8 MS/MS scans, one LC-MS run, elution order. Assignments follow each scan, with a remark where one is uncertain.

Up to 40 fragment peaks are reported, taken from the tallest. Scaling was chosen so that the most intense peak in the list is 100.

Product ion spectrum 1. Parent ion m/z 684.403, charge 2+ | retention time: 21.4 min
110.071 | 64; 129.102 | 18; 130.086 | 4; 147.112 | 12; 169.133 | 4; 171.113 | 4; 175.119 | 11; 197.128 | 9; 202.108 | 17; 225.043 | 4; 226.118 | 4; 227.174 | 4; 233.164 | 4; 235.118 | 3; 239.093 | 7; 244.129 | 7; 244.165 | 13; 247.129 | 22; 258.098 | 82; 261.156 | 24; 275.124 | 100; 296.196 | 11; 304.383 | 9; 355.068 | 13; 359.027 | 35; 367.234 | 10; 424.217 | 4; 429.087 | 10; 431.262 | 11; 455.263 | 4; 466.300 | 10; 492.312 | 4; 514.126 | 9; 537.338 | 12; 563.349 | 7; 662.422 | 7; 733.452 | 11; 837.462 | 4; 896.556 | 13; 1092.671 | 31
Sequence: HHPVPVVAVAVNK via the M+1 peak
Estimated probability: 99%
Molecular formula: C63H103N19O15 | Bonds covered: 6 of 12
Peak annotations: immonium H = 110.071, y1-H2O = 129.102, y1-NH3 = 130.086, y1 = 147.112, internal-PV-CO = 169.133, internal-VA = 171.113, internal-PV = 197.128, internal-HP = 235.118, y2-NH3 = 244.129, a2 = 247.129, y2 = 261.156, b2 = 275.124, internal-VPV = 296.196, internal-PVVA = 367.234, y4 = 431.262, internal-PVVAV = 466.300, internal-PVVAVA = 537.338, internal-PVPVVA = 563.349, b8 = 837.462, y9 = 896.556, y11 = 1092.671

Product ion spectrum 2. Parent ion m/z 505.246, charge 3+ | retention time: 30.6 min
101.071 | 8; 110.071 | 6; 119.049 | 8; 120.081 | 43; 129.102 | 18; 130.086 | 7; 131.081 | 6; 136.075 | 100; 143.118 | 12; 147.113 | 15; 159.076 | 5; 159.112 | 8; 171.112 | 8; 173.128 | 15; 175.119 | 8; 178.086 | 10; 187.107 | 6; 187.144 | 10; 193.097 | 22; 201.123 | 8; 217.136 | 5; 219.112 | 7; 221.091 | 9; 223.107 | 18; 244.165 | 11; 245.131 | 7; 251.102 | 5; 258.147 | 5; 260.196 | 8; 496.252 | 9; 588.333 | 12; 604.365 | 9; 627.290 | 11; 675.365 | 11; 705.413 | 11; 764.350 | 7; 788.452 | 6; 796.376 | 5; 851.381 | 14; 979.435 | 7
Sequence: YSLGLQSHMTYGR via the M+1 peak
Estimated probability: 99%
Molecular formula: C66H101N19O20S | Bonds covered: 7 of 12
Peak annotations: immonium Q = 101.071, immonium H = 110.071, immonium Y = 136.075, y1 = 175.119, a2 = 223.107, b2 = 251.102, internal-SLG = 258.147, y4 = 496.252, y5 = 627.290, y6 = 764.350, y7 = 851.381, y8 = 979.435

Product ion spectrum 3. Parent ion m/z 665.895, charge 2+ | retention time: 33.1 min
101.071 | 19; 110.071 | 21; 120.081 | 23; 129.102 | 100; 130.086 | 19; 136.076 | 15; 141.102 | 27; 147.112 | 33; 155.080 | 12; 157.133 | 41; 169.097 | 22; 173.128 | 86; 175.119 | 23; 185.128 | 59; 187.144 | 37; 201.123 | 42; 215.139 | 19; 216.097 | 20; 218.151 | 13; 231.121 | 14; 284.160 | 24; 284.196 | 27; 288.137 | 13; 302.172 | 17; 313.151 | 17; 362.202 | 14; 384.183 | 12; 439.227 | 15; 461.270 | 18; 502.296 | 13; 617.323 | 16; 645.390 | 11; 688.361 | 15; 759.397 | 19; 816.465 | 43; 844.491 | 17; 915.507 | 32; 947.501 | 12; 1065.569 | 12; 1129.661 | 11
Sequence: TVTIAAQAIVNTK via the M+1 peak
Estimated probability: 99%
Molecular formula: C58H104N16O19 | Bonds covered: 7 of 12
Peak annotations: immonium Q = 101.071, y1-H2O = 129.102, y1-NH3 = 130.086, y1 = 147.112, a2 = 173.128, b2 = 201.123, b3-H2O = 284.160, internal-AIV = 284.196, b3 = 302.172, y3 = 362.202, y4 = 461.270, y6 = 645.390, y8 = 844.491, y11 = 1129.661

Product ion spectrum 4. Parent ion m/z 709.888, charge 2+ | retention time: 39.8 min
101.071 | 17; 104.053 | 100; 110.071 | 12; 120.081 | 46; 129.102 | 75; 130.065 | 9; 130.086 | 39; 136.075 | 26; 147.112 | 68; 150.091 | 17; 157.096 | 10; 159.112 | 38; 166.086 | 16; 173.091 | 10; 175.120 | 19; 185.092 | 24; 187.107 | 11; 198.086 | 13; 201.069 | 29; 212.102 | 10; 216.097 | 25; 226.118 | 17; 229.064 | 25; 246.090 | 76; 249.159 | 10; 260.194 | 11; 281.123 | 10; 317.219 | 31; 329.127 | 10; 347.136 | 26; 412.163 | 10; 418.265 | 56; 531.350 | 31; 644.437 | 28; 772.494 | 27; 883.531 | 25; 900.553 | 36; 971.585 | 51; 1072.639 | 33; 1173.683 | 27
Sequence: MNTTAQQLLTGIK
Estimated probability: 99%
Molecular formula: C60H107N17O20S | Bonds covered: 11 of 12 | Specificity: one end was not made by the enzyme
Peak annotations: immonium Q = 101.071, immonium M = 104.053, y1-H2O = 129.102, y1-NH3 = 130.086, y1 = 147.112, internal-TA = 173.091, internal-NT-H2O = 198.086, internal-NT = 216.097, b2-NH3 = 229.064, b2 = 246.090, y2 = 260.194, y3 = 317.219, b3-H2O = 329.127, b3 = 347.136, y4 = 418.265, y5 = 531.350, y6 = 644.437, y7 = 772.494, y8-NH3 = 883.531, y8 = 900.553, y9 = 971.585, y10 = 1072.639, y11 = 1173.683

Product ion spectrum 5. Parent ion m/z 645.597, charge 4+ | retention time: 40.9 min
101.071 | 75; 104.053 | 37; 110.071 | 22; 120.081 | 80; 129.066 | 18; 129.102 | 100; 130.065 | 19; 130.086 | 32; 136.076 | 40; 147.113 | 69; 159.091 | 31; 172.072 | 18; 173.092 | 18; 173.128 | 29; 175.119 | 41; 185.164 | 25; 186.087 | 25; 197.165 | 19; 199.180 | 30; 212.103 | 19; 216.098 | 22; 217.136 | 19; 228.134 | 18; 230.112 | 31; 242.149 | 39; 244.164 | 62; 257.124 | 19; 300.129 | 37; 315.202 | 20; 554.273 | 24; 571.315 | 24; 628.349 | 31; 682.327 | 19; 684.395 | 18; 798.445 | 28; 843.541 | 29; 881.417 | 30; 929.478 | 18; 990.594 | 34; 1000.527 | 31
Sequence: ANRPDQAQLQTQLLAMNLQQAPK via the M+2 peak
Estimated probability: 98%
Molecular formula: C109H185N35O35S | Bonds covered: 12 of 22
Peak annotations: immonium Q = 101.071, immonium M = 104.053, y1-H2O = 129.102, y1-NH3 = 130.086, y1 = 147.113, b2 = 186.087, y2 = 244.164, y3 = 315.202, b5 = 554.273, y5 = 571.315, b6 = 682.327, y6 = 684.395, y7 = 798.445, b8 = 881.417, y8 = 929.478, y9 = 1000.527

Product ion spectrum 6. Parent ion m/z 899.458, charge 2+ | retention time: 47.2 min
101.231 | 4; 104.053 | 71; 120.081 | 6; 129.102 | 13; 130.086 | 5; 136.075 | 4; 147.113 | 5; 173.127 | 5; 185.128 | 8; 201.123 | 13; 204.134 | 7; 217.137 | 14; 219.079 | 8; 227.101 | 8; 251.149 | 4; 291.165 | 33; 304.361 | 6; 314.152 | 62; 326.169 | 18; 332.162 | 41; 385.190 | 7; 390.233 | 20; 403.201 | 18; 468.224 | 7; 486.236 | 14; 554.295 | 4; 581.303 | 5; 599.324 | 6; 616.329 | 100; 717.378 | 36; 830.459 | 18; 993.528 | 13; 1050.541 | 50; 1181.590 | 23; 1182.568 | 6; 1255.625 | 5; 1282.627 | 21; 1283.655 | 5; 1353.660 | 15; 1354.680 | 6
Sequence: unknown

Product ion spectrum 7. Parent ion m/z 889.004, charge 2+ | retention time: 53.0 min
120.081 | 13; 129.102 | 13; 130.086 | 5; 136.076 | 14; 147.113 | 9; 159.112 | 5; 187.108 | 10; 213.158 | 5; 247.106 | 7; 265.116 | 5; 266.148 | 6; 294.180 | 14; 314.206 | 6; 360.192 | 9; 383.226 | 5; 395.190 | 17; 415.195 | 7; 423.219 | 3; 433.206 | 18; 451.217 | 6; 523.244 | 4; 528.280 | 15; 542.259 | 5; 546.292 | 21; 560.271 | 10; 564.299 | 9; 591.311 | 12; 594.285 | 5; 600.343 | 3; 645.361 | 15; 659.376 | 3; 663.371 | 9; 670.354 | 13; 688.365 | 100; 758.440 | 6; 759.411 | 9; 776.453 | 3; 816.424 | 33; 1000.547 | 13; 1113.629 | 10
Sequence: SVYTLVILAGAPPAEFK via the M+1 peak
Estimated probability: 99%
Molecular formula: C85H134N18O23 | Bonds covered: 12 of 16
Peak annotations: immonium F = 120.081, y1-H2O = 129.102, y1-NH3 = 130.086, immonium Y = 136.076, y1 = 147.113, a2 = 159.112, b2 = 187.108, internal-LV = 213.158, internal-YT-H2O = 247.106, internal-YT = 265.116, internal-APP = 266.148, y2 = 294.180, internal-TLV = 314.206, internal-PPAE = 395.190, y3 = 423.219, b4-H2O = 433.206, b4 = 451.217, internal-PPAEF = 542.259, b5-H2O = 546.292, b5 = 564.299, y5 = 591.311, b6-H2O = 645.361, b6 = 663.371, y6-H2O = 670.354, y6 = 688.365, b7-H2O = 758.440, y7 = 759.411, b7 = 776.453, y8 = 816.424, y10 = 1000.547, y11 = 1113.629

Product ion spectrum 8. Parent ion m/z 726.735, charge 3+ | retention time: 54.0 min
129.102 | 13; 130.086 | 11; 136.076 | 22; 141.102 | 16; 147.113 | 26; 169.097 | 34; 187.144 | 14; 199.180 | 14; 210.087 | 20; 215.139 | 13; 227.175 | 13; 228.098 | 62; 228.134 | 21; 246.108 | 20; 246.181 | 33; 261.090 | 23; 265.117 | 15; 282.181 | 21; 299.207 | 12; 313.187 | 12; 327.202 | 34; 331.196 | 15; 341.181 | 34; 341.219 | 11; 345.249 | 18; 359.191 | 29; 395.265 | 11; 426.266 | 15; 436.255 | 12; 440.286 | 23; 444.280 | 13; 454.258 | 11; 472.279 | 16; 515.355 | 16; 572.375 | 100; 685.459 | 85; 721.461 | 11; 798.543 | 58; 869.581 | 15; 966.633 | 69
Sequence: GSTLLMEYTTNPAILGGLVVK via the M+1 peak
Estimated probability: 98%
Molecular formula: C98H165N23O30S | Bonds covered: 12 of 20
Peak annotations: y1-H2O = 129.102, y1-NH3 = 130.086, immonium Y = 136.076, internal-PA-CO = 141.102, y1 = 147.113, internal-PA = 169.097, internal-TL-CO = 187.144, internal-LL-CO = 199.180, internal-TL = 215.139, internal-LL = 227.175, b3-H2O = 228.098, internal-LGG = 228.134, b3 = 246.108, y2 = 246.181, internal-ME = 261.090, internal-YT = 265.117, internal-PAI = 282.181, internal-GGLV = 327.202, a4 = 331.196, b4-H2O = 341.181, internal-ILGG = 341.219, y3 = 345.249, b4 = 359.191, internal-PAIL = 395.265, a5 = 444.280, b5 = 472.279, y5 = 515.355, y6 = 572.375, y7 = 685.459, y8 = 798.543, y9 = 869.581, y10 = 966.633

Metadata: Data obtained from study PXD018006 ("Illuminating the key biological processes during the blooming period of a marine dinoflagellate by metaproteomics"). Organism(s): Prorocentrum donghaiense. The sample: material: cells (field phytoplankton); setting: coastal sea, dinoflagellate bloom area; extract: tryptic peptides, high-pH reversed-phase fraction. The peptides come from proteins digested with trypsin. Fragment spectra were generated by HCD and measured on Q Exactive HF.